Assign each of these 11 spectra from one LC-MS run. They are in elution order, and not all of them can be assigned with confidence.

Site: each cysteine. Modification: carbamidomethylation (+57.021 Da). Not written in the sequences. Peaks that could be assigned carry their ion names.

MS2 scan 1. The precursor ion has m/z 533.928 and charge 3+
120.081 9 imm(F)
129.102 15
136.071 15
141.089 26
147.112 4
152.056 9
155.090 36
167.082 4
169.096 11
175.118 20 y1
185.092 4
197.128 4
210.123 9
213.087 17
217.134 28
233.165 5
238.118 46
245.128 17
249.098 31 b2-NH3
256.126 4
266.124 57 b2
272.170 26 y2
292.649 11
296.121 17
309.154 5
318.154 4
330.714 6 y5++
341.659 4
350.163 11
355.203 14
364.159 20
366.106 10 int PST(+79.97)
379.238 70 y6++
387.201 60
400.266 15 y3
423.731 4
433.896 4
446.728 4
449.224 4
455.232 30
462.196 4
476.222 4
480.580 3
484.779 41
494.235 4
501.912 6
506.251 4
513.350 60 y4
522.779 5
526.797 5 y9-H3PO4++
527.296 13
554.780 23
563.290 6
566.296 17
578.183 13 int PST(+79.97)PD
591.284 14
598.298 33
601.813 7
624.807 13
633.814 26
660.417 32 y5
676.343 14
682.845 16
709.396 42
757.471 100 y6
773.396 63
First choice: HQPST(+79.97)PDPFLKPR
Conf.: probable, 95%
Alternative assignments: none close
Bond coverage: 7 of 12; From protein: Histone-lysine N-methyltransferase 2D (KMT2D, O14686); Residues: 2236-2248; Stretches of unproven order: H1-Q2, P3-D7

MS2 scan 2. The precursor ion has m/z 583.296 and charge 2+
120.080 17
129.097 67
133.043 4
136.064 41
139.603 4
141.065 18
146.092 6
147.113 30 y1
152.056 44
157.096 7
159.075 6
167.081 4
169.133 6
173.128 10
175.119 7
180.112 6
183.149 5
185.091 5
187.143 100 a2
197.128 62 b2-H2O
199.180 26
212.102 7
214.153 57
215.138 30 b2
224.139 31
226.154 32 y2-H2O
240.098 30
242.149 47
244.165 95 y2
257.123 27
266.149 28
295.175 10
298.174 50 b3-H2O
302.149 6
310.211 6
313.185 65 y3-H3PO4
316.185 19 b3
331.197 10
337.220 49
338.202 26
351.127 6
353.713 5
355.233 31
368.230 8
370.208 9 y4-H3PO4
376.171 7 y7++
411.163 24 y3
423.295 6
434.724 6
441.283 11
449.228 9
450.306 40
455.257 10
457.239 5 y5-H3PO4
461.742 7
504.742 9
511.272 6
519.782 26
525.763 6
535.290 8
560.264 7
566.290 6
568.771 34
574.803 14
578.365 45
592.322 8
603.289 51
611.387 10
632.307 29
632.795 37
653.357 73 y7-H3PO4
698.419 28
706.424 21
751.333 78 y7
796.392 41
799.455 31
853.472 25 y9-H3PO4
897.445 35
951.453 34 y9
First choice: TITVPVSGS(+79.97)PK
Conf.: probable, 95%
Alternative assignments: none close
Bond coverage: 6 of 10; From protein: BRCA2-interacting transcriptional repressor EMSY (EMSY, Q7Z589); Residues: 230-240; Stretches of unproven order: T1-I2, P5-G8

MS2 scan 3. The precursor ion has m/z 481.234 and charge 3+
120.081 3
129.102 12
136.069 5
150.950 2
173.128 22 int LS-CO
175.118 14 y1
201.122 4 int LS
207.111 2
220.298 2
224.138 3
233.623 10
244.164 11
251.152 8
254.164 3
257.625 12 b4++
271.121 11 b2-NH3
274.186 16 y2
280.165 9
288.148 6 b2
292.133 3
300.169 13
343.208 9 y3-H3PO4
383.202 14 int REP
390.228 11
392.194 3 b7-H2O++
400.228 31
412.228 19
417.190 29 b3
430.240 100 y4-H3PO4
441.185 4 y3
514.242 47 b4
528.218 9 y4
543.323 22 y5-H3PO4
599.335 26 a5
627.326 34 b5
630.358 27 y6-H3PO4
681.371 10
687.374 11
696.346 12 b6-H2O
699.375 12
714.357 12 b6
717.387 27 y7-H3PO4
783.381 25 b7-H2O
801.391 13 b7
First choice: MREPLSSISS(+79.97)VR
Conf.: confident, 98%
Alternative assignments: none close
Bond coverage: 10 of 11; From protein: Sphingosine 1-phosphate receptor 4 (S1PR4, O95977); Residues: 371-382; Stretches of unproven order: M1-R2

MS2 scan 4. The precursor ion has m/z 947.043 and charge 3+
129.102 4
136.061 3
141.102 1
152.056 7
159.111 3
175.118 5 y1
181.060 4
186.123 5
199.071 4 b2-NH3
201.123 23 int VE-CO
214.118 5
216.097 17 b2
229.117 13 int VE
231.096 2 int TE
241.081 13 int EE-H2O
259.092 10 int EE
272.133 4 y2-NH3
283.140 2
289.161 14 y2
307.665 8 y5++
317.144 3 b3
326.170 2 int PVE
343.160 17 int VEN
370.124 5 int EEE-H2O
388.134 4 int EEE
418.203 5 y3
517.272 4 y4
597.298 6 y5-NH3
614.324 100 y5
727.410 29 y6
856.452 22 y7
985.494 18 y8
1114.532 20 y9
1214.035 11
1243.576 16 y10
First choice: SQTT(+79.97)TERDS(+79.97)DTDVEEEELPVENR
Conf.: unlikely, 20%
Alternative assignments: SQTTTERDS(+79.97)DT(+79.97)DVEEEELPVENR (unlikely, 15%); SQTTT(+79.97)ERDS(+79.97)DTDVEEEELPVENR (unlikely, 15%); SQTT(+79.97)TERDSDT(+79.97)DVEEEELPVENR (unlikely, 15%)

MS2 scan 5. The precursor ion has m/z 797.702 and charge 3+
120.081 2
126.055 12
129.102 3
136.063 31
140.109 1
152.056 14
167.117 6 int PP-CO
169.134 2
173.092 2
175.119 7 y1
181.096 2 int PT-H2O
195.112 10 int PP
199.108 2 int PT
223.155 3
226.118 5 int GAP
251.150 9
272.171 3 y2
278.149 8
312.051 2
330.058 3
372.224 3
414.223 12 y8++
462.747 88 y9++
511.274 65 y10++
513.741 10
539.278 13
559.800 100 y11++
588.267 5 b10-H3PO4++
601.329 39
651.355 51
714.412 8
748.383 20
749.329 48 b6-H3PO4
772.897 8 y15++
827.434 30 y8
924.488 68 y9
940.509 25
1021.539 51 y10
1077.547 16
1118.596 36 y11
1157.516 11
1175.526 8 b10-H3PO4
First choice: T(+79.97)QSRLT(+79.97)PPTMPPPPTTQGAPR
Conf.: possible, 55%
Alternative assignments: TQS(+79.97)RLT(+79.97)PPTMPPPPTTQGAPR (unlikely, 20%); T(+79.97)QS(+79.97)RLTPPTMPPPPTTQGAPR (unlikely, 15%)
From protein: Protein CBFA2T1 (RUNX1T1, Q06455); Residues: 47-67

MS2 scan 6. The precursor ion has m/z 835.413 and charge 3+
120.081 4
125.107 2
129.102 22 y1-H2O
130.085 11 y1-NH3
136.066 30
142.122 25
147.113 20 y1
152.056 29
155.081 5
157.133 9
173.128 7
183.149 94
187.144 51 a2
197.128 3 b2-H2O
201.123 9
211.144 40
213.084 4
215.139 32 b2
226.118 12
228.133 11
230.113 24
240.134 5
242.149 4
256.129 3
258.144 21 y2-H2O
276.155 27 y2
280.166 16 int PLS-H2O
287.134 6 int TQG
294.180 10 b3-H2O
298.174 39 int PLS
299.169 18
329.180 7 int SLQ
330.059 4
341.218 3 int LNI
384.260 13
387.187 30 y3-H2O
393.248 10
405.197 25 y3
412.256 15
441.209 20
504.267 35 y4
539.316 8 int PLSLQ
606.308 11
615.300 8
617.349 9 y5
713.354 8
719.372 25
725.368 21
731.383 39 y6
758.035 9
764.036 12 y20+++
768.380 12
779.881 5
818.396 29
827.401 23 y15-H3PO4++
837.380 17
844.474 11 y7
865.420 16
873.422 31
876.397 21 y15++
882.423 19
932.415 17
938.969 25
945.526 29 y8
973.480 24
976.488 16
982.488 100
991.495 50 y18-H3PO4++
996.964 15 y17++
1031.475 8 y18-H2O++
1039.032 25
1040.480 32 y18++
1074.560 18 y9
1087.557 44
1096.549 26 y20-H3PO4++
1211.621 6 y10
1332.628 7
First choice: ITPLSLQTQGS(+79.97)SHETLNIVEEK
Conf.: possible, 40%
Alternative assignments: ITPLSLQT(+79.97)QGSSHETLNIVEEK (unlikely, 30%); ITPLSLQTQGSS(+79.97)HETLNIVEEK (unlikely, 25%)
From protein: Band 4.1-like protein 2 (EPB41L2, O43491); Residues: 672-693

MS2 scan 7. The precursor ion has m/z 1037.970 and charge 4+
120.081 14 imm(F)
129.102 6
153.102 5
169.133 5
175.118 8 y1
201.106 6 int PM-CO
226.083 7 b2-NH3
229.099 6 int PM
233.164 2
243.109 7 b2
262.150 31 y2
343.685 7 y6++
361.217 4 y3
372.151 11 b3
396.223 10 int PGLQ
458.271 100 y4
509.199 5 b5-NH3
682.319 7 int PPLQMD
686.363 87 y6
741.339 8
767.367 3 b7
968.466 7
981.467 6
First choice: QNEPGLQTEDVQKPPLQMDNSVFLDDDS(+79.97)NQPMPVSR
Conf.: unlikely, 30%
Alternative assignments: QNEPGLQTEDVQKPPLQMDNS(+79.97)VFLDDDSNQPMPVSR (unlikely, 20%); QNEPGLQT(+79.97)EDVQKPPLQMDNSVFLDDDSNQPMPVSR (unlikely, 10%)

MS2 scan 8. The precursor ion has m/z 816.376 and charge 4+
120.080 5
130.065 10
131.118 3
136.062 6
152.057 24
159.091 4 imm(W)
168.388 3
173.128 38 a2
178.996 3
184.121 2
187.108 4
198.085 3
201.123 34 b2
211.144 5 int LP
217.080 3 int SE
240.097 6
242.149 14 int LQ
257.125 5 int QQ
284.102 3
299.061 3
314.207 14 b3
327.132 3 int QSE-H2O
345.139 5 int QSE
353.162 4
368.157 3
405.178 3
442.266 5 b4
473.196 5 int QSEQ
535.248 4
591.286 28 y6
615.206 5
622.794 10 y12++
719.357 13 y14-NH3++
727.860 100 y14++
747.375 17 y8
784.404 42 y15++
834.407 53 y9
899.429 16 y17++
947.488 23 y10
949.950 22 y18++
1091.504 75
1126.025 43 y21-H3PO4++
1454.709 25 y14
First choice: SLLQSEQQPS(+79.97)WTDDLPLCHLSGVGSASNR
Conf.: likely, 75%
Alternative assignments: SLLQS(+79.97)EQQPSWTDDLPLCHLSGVGSASNR (unlikely, 10%)
From protein: TGF-beta-activated kinase 1 and MAP3K7-binding protein 1 (TAB1, Q15750); Residues: 7-35

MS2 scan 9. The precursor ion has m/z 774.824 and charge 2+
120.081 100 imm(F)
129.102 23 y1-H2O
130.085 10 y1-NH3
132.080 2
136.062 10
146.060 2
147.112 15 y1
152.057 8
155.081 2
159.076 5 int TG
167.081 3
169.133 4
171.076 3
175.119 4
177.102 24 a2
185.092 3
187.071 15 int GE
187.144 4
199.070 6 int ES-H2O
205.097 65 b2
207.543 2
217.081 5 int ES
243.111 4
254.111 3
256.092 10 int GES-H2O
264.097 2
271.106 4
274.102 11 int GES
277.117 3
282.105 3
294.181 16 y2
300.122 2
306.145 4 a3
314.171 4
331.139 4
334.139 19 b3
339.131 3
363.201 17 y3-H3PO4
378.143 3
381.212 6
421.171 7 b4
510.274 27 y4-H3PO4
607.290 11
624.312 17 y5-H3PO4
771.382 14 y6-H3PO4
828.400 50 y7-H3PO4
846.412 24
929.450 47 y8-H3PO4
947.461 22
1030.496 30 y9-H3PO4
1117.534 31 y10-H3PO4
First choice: FGESTTGFNFS(+79.97)FK
Conf.: probable, 95%
Alternative assignments: none close
Bond coverage: 5 of 12; From protein: E3 SUMO-protein ligase RanBP2 (RANBP2, P49792); Residues: 2260-2272; Stretches of unproven order: F1-G2, T5-S11

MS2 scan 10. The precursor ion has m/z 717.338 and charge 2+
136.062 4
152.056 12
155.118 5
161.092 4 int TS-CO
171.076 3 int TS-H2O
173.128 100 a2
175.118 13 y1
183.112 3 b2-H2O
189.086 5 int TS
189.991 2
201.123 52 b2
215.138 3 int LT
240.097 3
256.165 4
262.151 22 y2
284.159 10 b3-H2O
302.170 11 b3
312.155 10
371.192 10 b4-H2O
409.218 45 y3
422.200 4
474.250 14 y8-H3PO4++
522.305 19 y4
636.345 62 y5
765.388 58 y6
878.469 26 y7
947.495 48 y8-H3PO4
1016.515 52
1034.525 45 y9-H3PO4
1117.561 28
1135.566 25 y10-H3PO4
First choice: SLTSS(+79.97)LENIFSR
Conf.: confident, 99%
Alternative assignments: none close
Bond coverage: 9 of 11; From protein: TBC1 domain family member 4 (TBC1D4, O60343); Residues: 566-577; Stretches of unproven order: S1-L2, S4-S5

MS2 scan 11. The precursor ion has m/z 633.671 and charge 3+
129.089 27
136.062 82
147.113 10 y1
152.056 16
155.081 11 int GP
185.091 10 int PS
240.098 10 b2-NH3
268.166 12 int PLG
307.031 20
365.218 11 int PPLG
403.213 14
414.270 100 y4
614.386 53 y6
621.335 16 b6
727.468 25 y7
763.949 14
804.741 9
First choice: QQPPLGPSS(+79.97)SLLSLPGLK
Conf.: unlikely, 35%
Alternative assignments: QQPPLGPSSS(+79.97)LLSLPGLK (unlikely, 35%); QQPPLGPS(+79.97)SSLLSLPGLK (unlikely, 20%)
From protein: TBC1 domain family member 10B (TBC1D10B, Q4KMP7); Residues: 649-666

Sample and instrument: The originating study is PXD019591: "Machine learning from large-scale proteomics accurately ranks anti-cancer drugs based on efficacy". Sample species: Homo sapiens. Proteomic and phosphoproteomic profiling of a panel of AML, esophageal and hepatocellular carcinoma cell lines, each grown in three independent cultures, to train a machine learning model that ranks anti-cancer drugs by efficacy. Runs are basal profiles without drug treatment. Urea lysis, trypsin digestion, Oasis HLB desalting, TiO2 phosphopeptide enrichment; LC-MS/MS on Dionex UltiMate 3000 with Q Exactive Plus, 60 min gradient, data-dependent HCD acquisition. Sample conditions: material: cancer cell line. Proteins were proteolysed with trypsin. The data come from Q Exactive Plus.